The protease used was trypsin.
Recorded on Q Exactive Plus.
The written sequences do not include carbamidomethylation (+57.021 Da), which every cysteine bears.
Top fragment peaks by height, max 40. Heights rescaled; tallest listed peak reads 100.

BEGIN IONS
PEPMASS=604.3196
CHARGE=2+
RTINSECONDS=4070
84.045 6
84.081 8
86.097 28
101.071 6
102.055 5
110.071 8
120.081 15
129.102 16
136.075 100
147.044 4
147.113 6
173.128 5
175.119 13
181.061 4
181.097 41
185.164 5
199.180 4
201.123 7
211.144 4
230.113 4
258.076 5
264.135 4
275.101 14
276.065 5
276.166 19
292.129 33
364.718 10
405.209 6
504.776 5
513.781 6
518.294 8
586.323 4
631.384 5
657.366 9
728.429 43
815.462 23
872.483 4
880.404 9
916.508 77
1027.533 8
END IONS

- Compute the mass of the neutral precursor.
  1206.625 Da, i.e. (m/z − 1.00728) × 2.

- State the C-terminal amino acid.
  Arginine (R).

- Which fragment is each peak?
  y1 +R: 175.119
y2 +T: 276.166
y3 +E: 405.209
y4 +L: 518.294
y6 +PL: 728.429
y6^2: 364.718
y7 +S: 815.462
y8 +T: 916.508
b2 +YQ: 292.129
y9-NH3: 1027.533
y9-H2O^2: 513.781
b2-NH3: 275.101
a2: 264.135
internal-PL: 211.144
internal-QT: 230.113
immonium E-H2O: 84.045
immonium L/I: 86.097
immonium Q: 101.071
immonium E: 102.055
immonium Y: 136.075

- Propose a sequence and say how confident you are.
  YQTSPLLETR (99%)

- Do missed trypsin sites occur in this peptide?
  The peptide contains none.

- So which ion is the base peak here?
  m/z 136.075 is labelled immonium Y, which refers to the immonium ion of tyrosine.

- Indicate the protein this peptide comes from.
  Scinderin (Scin, Q60604), residues 599 to 608.

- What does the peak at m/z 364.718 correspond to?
  The signal at m/z 364.718 is annotated y6^2: the last 6 residues (PLLETR), charge 2+.